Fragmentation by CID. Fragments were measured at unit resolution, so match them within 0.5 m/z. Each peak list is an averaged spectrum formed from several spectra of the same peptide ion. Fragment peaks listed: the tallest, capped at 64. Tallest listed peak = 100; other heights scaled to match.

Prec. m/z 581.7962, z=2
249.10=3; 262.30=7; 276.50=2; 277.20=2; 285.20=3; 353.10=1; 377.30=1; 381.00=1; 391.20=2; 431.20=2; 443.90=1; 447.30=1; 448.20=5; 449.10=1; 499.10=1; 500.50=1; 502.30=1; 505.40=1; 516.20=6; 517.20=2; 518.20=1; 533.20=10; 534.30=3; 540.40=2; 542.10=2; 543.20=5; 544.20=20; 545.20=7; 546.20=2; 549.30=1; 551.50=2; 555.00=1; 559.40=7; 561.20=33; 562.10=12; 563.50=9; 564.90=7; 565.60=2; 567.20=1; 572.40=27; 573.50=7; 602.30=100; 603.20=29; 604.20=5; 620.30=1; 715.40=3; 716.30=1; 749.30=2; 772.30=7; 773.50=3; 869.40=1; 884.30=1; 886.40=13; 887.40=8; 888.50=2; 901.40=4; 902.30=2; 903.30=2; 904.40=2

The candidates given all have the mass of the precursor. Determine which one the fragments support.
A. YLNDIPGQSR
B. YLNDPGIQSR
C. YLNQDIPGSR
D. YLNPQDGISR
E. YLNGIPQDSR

The answer is E.

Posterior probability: 0.99
Fragment assignments: a2 (249.10); b2 (277.20); b4-NH3 (431.20); b4 (448.20); b4 M+1 (449.10); a5 (533.20); b5-H2O (543.20); b5-NH3 (544.20); b5-NH3 M+1 (545.20); b5 (561.20); b5 M+1 (562.10); y5 (602.30); y5 M+1 (603.20); y6 (715.40); y6 M+1 (716.30); y7 (772.30); y8 (886.40); y8 M+1 (887.40); b8 (901.40); b8 M+1 (902.30)